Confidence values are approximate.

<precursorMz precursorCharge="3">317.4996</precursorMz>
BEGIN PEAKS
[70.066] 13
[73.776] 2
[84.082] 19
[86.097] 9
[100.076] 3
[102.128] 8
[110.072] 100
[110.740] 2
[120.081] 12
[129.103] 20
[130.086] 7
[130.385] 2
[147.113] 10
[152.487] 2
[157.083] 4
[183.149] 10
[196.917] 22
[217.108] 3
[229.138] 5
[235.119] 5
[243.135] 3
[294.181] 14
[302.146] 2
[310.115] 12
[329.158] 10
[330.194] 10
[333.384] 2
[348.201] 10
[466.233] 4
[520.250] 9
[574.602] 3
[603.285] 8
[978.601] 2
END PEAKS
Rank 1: HPIHGDFK
Probability: 0.99
Calculated monoisotopic mass: 949.4770 Da | Share of listed intensity explained: 80% | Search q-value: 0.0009 | Neutral mass: 949.477 Da | Residues whose order the peaks leave open: H1-P2, G5-D6
Fragment annotation: 110.072 imm. H | 129.103 y(1)-H2O | 84.082 imm. K-NH3 | 294.181 y(2) | 70.066 imm. P | 120.081 imm. F | 310.115 internal HGD | 147.113 y(1) | 330.194 b(3)-H2O | 348.201 b(3) | 329.158 b(6)^2 | 520.250 internal PIHGD | 86.097 imm. L/I | 603.285 y(5) | 130.086 y(1)-NH3 | 235.119 b(2) | 466.233 y(4) | 243.135 b(4)^2 | 217.108 b(2)-H2O | 302.146 y(5)^2

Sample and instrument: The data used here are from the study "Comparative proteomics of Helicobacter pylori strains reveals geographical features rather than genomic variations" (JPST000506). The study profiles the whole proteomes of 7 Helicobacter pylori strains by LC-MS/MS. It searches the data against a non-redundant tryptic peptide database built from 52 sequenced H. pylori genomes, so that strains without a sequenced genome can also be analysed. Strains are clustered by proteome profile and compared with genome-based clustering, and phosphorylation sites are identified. The sample: organism: Helicobacter pylori. The digestion used trypsin.